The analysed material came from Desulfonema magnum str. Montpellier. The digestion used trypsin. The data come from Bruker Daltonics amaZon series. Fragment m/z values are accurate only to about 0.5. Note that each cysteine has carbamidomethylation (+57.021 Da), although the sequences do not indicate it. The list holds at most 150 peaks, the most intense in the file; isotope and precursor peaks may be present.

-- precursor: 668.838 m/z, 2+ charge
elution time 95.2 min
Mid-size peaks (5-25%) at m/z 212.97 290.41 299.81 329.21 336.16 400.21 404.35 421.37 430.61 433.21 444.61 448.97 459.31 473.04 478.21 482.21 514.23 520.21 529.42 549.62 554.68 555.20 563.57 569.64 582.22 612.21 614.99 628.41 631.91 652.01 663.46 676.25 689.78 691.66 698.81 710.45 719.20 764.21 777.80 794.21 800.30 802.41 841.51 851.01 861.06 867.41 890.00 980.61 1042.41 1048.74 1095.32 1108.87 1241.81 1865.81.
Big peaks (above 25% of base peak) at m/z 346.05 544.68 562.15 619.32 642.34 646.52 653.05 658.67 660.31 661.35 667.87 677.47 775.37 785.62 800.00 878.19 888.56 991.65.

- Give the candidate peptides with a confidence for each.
  1. IDGYLVGCIGNR 99%

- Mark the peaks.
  {"329.21": "y3-NH3", "346.05": "y3", "448.97": "b4", "459.31": "y4", "554.68": "y10^2+", "562.15": "b5", "612.21": "y11^2+", "619.32": "y5", "660.31": "parent-H2O^2+", "661.35": "b6", "676.25": "y6", "775.37": "y7", "878.19": "b8", "888.56": "y8", "991.65": "b9", "1048.74": "b10"}

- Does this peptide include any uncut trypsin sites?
  None were missed.

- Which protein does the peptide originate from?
  Glutaconyl-CoA decarboxylase, subunit alpha (gcdA, A0A975BV09), residues 352 to 363.